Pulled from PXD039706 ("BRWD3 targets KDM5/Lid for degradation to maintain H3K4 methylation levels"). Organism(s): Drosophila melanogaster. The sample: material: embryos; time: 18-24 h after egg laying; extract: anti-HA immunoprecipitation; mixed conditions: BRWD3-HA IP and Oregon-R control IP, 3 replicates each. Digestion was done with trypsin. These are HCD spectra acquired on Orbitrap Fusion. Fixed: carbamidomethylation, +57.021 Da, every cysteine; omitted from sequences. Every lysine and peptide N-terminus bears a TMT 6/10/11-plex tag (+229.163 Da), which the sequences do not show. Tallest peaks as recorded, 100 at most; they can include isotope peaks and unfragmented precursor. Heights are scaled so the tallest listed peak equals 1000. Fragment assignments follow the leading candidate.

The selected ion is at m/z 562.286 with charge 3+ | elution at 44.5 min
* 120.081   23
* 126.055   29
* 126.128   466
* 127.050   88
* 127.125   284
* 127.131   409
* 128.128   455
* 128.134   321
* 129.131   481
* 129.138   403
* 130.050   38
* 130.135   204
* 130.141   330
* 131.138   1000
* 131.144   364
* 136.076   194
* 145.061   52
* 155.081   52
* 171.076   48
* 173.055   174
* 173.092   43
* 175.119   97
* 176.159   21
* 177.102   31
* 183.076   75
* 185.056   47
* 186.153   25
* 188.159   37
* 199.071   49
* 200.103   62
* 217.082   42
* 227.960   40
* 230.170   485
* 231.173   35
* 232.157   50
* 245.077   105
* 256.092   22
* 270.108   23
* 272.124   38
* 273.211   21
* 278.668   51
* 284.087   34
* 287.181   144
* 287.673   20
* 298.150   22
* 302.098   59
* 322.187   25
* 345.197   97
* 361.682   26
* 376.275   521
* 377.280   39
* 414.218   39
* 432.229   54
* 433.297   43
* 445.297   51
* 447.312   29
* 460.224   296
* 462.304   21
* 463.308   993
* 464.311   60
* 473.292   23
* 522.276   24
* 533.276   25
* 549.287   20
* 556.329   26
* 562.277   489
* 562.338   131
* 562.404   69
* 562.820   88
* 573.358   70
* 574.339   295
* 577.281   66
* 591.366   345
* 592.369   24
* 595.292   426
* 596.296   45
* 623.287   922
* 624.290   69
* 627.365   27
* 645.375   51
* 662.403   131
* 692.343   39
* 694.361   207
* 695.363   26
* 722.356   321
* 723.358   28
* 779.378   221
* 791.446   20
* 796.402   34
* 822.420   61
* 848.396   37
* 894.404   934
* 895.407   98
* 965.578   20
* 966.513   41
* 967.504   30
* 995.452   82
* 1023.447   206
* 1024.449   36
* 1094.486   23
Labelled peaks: none made
Best candidate: no reliable match
Measured neutral mass: 1683.836 Da